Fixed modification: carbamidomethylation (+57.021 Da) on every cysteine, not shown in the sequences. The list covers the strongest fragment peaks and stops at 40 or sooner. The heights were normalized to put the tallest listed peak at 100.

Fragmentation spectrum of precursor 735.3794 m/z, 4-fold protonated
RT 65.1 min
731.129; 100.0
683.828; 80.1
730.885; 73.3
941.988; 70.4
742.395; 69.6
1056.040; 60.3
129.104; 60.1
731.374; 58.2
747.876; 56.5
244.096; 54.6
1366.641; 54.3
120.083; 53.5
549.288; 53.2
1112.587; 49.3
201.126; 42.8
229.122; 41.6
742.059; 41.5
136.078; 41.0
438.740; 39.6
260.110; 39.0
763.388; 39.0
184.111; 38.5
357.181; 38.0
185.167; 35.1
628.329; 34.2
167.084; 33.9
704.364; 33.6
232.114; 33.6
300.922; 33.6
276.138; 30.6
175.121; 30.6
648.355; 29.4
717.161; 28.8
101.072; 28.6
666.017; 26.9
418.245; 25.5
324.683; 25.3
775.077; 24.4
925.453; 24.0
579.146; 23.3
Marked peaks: y1 +R 175.12, y3 +KD 418.25, y4 +M 549.29, y5 +V 648.36, y5++ 324.68, y6 +D 763.39, y7++ +L 438.74, y11 1366.64, y11++ 683.83, y12++ +K 747.88, y15++ +FQI 941.99, y15+++ 628.33, y16+++ +I 666.02, y17++ +D 1056.04, y17+++ 704.36, y18++ +L 1112.59, y18+++ 742.06, y19+++ +V 775.08, b2 +QM 260.11, b8-H2O 925.45, a1 101.07, a2 232.11, precursor-H2O++++ 730.89, precursor-NH3++++ 731.13, internal-LD-CO 201.13, internal-LD 229.12, internal-DQ 244.10, internal-FQ 276.14, internal-LDQ 357.18, imm. F 120.08, imm. Y 136.08, precursor-NH3++++ isotope 731.37, y18+++ isotope 742.40
Match: QMLDQVLDIFQIKPDYDLDVMKDR
Confidence in the match: 0.90
Next best: none
Modifications: none
Chemical formula: C130H208N32O41S2
Error: +9.1 ppm
Matched intensity: 86%
Backbone bonds with an ion: 14 of 23
Protein match: UDP-N-acetylglucosamine 2-epimerase (non-hydrolyzing) (wecB, A0AAW9K2E1)

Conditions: Sample conditions: material: bacterial cells; medium: meat simulation medium; time: exponential growth phase. Digestion of the proteins employed trypsin. Instrument used: Q Exactive HF-X. Fragmentation used: HCD.